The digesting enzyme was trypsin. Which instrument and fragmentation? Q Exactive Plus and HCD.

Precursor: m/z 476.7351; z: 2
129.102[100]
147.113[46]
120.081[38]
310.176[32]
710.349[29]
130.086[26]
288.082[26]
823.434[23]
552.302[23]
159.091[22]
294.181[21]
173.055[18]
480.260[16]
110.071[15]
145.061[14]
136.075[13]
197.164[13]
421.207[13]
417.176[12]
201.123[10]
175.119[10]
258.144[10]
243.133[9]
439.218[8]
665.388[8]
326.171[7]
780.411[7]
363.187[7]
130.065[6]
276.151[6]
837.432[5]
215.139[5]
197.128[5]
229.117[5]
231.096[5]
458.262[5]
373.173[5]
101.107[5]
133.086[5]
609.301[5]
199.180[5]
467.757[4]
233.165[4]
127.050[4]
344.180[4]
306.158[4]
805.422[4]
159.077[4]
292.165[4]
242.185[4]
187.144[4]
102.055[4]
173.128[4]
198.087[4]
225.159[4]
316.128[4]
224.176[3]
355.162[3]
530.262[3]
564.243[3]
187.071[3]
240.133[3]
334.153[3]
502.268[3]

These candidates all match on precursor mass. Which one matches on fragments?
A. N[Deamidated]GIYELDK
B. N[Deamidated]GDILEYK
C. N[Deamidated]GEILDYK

Choice B, N[Deamidated]GDILEYK.

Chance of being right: 99%
Ion assignments: 101.107 (immonium K), 102.055 (immonium E), 129.102 (y1-H2O), 130.086 (y1-NH3), 136.075 (immonium Y), 145.061 (a2), 147.113 (y1), 173.055 (b2), 288.082 (b3), 292.165 (y2-H2O), 310.176 (y2), 421.207 (y3-H2O), 439.218 (y3), 552.302 (y4), 665.388 (y5), 780.411 (y6), 837.432 (y7)